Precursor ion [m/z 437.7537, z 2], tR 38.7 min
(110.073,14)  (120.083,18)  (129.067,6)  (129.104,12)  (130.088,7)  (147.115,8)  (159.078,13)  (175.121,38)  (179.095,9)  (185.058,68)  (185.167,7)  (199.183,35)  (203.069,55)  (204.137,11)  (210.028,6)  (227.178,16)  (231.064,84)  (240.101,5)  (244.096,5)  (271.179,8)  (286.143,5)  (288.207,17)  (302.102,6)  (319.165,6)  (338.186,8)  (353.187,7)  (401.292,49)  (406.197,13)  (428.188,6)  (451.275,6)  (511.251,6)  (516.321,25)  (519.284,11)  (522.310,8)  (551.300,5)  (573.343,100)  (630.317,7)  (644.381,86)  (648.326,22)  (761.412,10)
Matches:
#1 ILELSD(cam)K - moderate, 75%
Observed mass: 873.493 Da
Peak assignments:
(110.073,14)(unassigned)  (120.083,18)(unassigned)  (129.067,6)(unassigned)  (129.104,12)(y1-H2O)  (130.088,7)(y1-NH3)  (147.115,8)(y1)  (159.078,13)(unassigned)  (175.121,38)(unassigned)  (179.095,9)(unassigned)  (185.058,68)(unassigned)  (185.167,7)(unassigned)  (199.183,35)(a2)  (203.069,55)(unassigned)  (204.137,11)(unassigned)  (210.028,6)(unassigned)  (227.178,16)(b2)  (231.064,84)(unassigned)  (240.101,5)(unassigned)  (244.096,5)(unassigned)  (271.179,8)(unassigned)  (286.143,5)(unassigned)  (288.207,17)(unassigned)  (302.102,6)(unassigned)  (319.165,6)(y2)  (338.186,8)(unassigned)  (353.187,7)(unassigned)  (401.292,49)(unassigned)  (406.197,13)(y3)  (428.188,6)(unassigned)  (451.275,6)(unassigned)  (511.251,6)(unassigned)  (516.321,25)(unassigned)  (519.284,11)(y4)  (522.310,8)(unassigned)  (551.300,5)(unassigned)  (573.343,100)(unassigned)  (630.317,7)(y5-H2O)  (644.381,86)(unassigned)  (648.326,22)(y5)  (761.412,10)(y6)

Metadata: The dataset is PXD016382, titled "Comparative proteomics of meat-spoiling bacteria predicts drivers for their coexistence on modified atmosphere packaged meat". For digestion, trypsin was used. Which instrument and fragmentation? Q Exactive HF-X and HCD.